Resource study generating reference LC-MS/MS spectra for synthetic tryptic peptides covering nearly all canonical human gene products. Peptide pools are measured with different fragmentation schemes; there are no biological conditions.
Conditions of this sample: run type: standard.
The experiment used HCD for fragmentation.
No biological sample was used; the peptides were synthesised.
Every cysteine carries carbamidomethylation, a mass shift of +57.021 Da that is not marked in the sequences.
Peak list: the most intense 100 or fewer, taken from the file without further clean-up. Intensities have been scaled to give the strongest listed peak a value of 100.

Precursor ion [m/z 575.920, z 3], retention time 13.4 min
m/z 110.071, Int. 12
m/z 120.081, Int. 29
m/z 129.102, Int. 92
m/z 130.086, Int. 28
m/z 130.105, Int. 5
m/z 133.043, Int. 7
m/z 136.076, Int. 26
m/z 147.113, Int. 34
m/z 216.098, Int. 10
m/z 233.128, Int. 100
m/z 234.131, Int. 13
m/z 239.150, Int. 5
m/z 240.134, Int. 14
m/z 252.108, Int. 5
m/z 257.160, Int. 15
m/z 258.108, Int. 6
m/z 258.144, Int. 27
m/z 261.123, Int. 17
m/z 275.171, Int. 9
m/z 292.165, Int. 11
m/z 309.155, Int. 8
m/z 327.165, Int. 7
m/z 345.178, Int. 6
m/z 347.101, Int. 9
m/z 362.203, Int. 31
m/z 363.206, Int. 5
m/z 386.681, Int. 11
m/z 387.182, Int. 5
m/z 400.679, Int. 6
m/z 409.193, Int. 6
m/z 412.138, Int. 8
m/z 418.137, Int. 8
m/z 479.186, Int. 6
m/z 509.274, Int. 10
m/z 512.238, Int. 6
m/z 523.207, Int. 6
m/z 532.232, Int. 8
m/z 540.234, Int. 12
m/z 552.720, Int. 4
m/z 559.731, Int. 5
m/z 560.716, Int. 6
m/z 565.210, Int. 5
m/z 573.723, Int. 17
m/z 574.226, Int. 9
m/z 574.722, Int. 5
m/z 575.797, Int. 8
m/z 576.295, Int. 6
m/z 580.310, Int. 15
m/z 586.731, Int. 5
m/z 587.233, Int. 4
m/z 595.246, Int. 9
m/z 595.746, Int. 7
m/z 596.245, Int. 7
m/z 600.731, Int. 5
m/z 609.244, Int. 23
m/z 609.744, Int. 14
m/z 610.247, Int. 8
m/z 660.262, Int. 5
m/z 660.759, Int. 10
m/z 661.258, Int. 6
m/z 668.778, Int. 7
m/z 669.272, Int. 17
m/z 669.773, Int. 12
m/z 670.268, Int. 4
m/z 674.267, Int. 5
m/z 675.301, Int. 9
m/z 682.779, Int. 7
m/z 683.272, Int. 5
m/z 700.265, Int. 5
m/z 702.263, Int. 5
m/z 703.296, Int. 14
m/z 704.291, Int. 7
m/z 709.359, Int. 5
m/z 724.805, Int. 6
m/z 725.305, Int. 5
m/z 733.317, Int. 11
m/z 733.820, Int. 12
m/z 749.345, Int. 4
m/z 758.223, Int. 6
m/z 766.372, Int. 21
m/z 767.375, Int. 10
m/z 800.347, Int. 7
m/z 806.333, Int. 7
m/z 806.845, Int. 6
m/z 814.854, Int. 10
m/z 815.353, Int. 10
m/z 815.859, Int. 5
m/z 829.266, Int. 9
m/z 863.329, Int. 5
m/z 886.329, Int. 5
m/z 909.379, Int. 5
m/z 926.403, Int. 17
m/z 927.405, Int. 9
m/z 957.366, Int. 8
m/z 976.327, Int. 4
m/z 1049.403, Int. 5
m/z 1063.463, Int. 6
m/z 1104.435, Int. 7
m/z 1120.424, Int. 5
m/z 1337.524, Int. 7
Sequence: PYKCNHCGEAFSQK
Probability: 99%
Also possible: none close
Modifications: only the fixed ones
Molecular formula: C73H108N22O23S2
Monoisotopic mass: 1724.7399 Da
Matched intensity: 77%
Stretches of unproven order: C4-N5
Ions assigned:
233.128	a2
129.102	y1-H2O
147.113	y1
362.203	y3
120.081	imm(F)
130.086	y1-NH3
258.144	y2-NH3
136.076	imm(Y)
609.244	b10++
766.372	y7
926.403	y8
573.723	b9++
669.272	y11++
261.123	b2
257.160	y2-H2O
580.310	y5
609.744	b10++ isotope
234.131	a2 isotope
733.820	y12++ isotope
540.234	int. KCNH
669.773	y11++ isotope
110.071	imm(H)
292.165	int. YK
733.317	y12++
509.274	y4
814.854	y13++
216.098	int. SQ
815.353	y13++ isotope
767.375	y7 isotope
660.759	y11-NH3++
275.171	y2
927.405	y8 isotope
574.226	b9++ isotope
347.101	int. CGE
412.138	int. CNH
418.137	int. CGEA
610.247	b10++ 2nd isotope
532.232	y9++
133.043	imm(C(cam))
1337.524	y11
806.333	y13-NH3++
800.347	b6
682.779	b11++
1063.463	y9
345.178	y3-NH3
724.805	y12-NH3++
258.108	int. GEA
661.258	y11-NH3++ isotope
400.679	b6++
600.731	b10-NH3++
660.262	y11-H2O++
130.105	y1-H2O isotope
709.359	y6
815.859	y13++ 2nd isotope
909.379	y8-NH3
363.206	y3 isotope
725.305	y12-NH3++ isotope
565.210	b9-NH3++
252.108	int. NH
674.267	b11-NH3++
749.345	y7-NH3